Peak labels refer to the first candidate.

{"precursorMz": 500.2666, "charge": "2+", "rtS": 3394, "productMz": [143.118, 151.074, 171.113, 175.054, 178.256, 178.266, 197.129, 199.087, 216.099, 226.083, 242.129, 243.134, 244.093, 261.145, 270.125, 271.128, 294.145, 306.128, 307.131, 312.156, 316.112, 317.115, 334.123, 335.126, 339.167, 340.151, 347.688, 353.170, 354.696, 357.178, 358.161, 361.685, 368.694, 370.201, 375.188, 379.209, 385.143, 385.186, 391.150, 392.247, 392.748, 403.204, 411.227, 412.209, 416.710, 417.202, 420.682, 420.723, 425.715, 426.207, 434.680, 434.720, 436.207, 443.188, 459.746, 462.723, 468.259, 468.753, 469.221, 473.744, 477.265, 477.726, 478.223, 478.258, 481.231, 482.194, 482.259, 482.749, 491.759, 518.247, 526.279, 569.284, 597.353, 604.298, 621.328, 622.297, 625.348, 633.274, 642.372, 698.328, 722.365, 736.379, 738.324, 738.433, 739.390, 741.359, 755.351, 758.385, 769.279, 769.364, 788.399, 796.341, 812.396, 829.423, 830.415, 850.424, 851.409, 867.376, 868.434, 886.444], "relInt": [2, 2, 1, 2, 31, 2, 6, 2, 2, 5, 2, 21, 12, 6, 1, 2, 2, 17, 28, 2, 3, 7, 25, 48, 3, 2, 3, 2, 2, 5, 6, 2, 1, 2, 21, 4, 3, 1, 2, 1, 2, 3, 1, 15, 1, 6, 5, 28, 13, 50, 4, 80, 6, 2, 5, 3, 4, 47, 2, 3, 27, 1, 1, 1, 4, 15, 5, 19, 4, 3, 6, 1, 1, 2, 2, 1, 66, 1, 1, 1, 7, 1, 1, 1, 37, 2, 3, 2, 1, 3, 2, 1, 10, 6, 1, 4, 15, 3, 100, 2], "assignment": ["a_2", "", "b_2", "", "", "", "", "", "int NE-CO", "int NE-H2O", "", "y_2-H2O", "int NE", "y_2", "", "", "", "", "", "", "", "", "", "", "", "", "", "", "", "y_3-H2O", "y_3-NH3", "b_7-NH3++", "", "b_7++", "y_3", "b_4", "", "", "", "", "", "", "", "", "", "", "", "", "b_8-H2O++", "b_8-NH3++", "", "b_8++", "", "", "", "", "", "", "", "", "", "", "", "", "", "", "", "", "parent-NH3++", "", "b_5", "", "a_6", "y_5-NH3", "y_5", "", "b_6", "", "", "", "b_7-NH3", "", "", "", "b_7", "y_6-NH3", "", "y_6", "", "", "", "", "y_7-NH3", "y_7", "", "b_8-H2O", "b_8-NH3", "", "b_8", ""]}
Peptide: GLAHFVNEI, 99%
Modifications: none; Calculated monoisotopic mass: 998.5185 Da; Mass error: +0.1 ppm; Intensity explained: 53%; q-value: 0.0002; From protein: Zinc finger MYM-type protein 2 (ZMYM2, Q9UBW7); Organism: Homo sapiens

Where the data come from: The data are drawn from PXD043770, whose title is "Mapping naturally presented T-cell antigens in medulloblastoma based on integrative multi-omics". Organism: Homo sapiens. There was no protease digestion in this experiment. Spectra from Orbitrap Fusion Lumos, fragmentation method CID.